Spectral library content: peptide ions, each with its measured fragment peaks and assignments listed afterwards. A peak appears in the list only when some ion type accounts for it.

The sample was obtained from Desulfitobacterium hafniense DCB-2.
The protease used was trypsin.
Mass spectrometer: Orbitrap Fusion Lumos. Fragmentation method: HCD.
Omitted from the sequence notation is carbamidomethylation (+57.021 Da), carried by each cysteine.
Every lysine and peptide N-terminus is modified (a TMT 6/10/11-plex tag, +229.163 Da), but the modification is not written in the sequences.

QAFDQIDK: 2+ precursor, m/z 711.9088
230.172 100 cleaved tag
244.095 4 DQ internal
330.237 27 a1
358.232 52 b1
376.279 63 y1
401.274 10 a2
429.270 32 b2
462.202 3 AFDQ internal
491.307 22 y2
548.344 8 a3
576.339 13 b3
604.392 14 y3
674.341 4 b4-NH3
691.367 66 b4
703.396 7 prec-NH3(2+)
714.441 4 y4-H2O
715.425 10 y4-NH3
732.451 28 y4
791.432 9 a5
819.427 31 b5
847.479 13 y5
904.516 5 a6
932.512 11 b6
994.549 13 y6
1047.539 27 b7
1065.581 20 y7
How sure: high

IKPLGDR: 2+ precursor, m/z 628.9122
158.094 7 y1-NH3
175.120 74 y1
230.172 100 cleaved tag
315.262 19 a1
343.257 23 b1
540.281 8 y5-NH3
541.857 25 b6(2+)
557.308 28 y5
619.907 15 prec-H2O(2+)
620.400 26 prec-NH3(2+)
672.522 9 a2
700.517 20 b2
897.541 8 y6-NH3
914.568 13 y6
How sure: fairly high